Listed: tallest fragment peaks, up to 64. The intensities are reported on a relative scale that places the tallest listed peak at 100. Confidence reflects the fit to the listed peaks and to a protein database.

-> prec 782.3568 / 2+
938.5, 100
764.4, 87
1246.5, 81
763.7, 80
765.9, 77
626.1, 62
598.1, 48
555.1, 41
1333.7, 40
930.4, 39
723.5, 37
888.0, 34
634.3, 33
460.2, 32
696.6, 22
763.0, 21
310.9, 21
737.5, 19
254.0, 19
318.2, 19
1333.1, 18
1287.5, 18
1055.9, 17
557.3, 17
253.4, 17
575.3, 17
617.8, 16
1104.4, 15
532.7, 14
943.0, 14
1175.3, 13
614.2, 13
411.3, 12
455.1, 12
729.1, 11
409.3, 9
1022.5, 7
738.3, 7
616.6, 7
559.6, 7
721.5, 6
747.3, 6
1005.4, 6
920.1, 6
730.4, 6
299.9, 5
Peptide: YFEADPPGQVAASPD
How sure: 99%
Modified residues: none; Theoretical neutral mass: 1562.6889 Da; Mass error: +6.5 ppm; Matched intensity: 36%; Taxon: Homo sapiens; Precursor neutral mass: 1562.699 Da; Termini: one end was not made by the enzyme; Order taken from the database: Y1-F2, E3-D5, P7-Q9, P14-D15
Peak identities:
y3-H2O 299.9
b2 310.9
y3 318.2
y5 460.2
b5 626.1
b6 723.5
y10 938.5
b9 1005.4
b10 1104.4
b11 1175.3
b12 1246.5
b13 1333.7

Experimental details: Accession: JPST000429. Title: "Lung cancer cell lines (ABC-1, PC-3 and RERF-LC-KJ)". The sample material stems from Homo sapiens. Sample conditions: strain: RERF-LC-KJ; material: cells; health: lung adenocarcinoma. Enzymatic digestion was performed using trypsin. Fragmentation by CID; spectra measured on LTQ Orbitrap. MS2 resolution: low (0.5 m/z tolerance).